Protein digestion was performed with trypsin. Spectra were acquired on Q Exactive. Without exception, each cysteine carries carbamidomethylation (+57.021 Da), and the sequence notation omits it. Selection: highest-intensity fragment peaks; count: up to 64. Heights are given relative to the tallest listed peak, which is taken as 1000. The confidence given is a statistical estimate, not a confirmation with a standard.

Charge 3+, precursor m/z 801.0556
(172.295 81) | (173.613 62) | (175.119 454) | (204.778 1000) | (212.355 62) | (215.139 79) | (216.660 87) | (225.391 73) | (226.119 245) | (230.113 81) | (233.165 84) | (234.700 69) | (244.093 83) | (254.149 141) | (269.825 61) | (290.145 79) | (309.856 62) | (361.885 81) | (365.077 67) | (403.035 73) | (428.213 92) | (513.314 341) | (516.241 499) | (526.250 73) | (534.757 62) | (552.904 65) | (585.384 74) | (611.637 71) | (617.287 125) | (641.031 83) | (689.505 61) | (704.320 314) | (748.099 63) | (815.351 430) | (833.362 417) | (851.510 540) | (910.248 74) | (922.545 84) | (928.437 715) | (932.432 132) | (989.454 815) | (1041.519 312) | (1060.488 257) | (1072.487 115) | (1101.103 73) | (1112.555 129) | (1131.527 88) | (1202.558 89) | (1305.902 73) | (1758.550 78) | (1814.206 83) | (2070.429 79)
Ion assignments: y(1) at 175.119 | internal ASA at 230.113 | y(2) at 290.145 | y(4) at 516.241 | y(5) at 617.287 | y(6) at 704.320 | b(7) at 815.351 | y(7) at 833.362 | b(8) at 928.437 | y(8) at 932.432 | y(9) at 989.454 | b(9) at 1041.519 | y(10) at 1060.488 | b(10) at 1112.555 | y(11) at 1131.527 | y(12) at 1202.558
Proposed sequence: ERAEEEALLASAAAGVESTPEDR, 99%
Theoretical neutral mass: 2400.1405 Da
Share of listed intensity explained: 52%
Cleavages seen: 15 of 22
Observed mass: 2400.145 Da